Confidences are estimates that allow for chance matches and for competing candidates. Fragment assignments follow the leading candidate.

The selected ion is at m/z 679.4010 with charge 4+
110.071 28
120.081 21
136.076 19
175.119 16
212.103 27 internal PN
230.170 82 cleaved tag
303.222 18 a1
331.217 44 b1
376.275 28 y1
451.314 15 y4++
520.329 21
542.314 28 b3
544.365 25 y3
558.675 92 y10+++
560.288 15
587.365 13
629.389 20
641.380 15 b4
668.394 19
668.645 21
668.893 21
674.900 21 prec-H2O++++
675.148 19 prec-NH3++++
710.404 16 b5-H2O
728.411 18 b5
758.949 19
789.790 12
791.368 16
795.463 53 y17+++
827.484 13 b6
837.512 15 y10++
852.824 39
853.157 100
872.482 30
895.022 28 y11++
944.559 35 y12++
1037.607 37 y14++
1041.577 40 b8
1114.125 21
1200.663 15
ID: (+229.16)-TPNVSVVDLTC(+57.02)RLEK(+229.16)PAK(+229.16), probability 99%
Molecular formula: C111[13C]12H211N28[15N]3O34S
Monoisotopic mass: 2713.5769 Da
Backbone bonds with an ion: 10 of 17
Observed mass: 2713.575 Da

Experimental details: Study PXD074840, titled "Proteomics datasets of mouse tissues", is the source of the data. Species sampled: Mus musculus. Sample conditions: strain: C57BL/6N; sex: male and female mixed in TMT set. Protease: trypsin. Spectra from Orbitrap Exploris 240, fragmentation method HCD.